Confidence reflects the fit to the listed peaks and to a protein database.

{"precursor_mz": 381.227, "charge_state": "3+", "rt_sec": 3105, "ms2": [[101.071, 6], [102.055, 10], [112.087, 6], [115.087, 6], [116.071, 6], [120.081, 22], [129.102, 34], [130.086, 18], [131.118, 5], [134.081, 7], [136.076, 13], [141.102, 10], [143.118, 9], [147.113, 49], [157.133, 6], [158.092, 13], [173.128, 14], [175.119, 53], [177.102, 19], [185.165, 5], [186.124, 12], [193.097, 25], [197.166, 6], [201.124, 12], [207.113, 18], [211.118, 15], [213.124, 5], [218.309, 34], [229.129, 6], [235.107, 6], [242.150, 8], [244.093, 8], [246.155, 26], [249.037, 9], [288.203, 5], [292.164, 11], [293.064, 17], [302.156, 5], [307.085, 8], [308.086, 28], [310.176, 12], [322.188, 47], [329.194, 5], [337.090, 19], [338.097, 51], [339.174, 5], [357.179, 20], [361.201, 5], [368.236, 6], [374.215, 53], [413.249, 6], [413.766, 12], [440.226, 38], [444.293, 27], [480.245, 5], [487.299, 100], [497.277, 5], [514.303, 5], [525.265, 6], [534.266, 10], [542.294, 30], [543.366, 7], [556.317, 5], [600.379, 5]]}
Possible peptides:
1) [Carbamidomethyl]-KLNEILQAR (70%)
2) K[Carbamidomethyl]LNEILQAR (5%)
3) KLNE[Carbamidomethyl]ILQAR (5%)
Same sequence; the site is what is uncertain.
Measured neutral mass: 1140.659 Da
Fragment ions, assuming the first: 175.119: y(1) | 246.155: y(2) | 374.215: y(3) | 487.299: y(4) | 600.379: y(5) | 186.124: b(1) | 413.249: b(3) | 542.294: b(4) | 158.092: y(1)-NH3 | 229.129: y(2)-NH3 | 141.102: b(2)-H2O 2+ | 525.265: b(4)-NH3 | 357.179: internal LNE | 101.071: Imm-Q | 102.055: Imm-E | 112.087: Imm-R-NH3

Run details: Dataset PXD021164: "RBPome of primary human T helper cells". The sample was taken from Homo sapiens. Sample details: material: CD4+ T helper cells (TH0 culture); treatment: UV crosslinking; extract: oligo-dT RNA interactome capture eluate, RNase treated. Proteolysis: trypsin. Acquisition: HCD on Q Exactive HF.